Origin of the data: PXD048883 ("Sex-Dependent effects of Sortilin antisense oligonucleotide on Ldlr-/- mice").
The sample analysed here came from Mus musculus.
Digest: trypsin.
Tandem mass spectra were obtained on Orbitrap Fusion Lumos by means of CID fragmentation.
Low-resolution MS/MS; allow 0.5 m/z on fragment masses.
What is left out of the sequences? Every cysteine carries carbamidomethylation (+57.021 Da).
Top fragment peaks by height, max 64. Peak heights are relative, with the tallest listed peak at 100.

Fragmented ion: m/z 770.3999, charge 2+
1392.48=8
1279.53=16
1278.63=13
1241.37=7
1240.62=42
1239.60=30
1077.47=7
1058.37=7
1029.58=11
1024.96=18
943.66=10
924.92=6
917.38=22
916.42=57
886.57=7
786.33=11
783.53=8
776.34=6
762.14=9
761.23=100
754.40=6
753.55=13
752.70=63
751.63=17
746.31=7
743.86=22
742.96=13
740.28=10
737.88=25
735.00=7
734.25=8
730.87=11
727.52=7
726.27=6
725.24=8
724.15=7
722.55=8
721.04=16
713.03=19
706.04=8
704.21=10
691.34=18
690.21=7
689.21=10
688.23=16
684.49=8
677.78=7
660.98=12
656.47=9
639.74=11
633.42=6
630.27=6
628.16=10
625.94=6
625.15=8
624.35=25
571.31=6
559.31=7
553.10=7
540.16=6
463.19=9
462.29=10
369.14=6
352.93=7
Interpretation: DGKPLLPEPEETSK - confident, 99%
Chemical formula: C67H110N16O25 | Theoretical neutral mass: 1538.7828 Da | Intensity explained: 33% | Source protein: Calpastatin (Cast, P51125) | Protein's organism: Mus musculus | Observed mass: 1538.785 Da
Fragment assignments: 761.23 (precursor-H2O++) | 916.42 (y8) | 1239.60 (y11) | 624.35 (b6) | 917.38 (y8 iso1) | 713.03 (y13++) | 1278.63 (a12) | 1029.58 (y9) | 684.49 (y12++) | 625.15 (b6 iso1)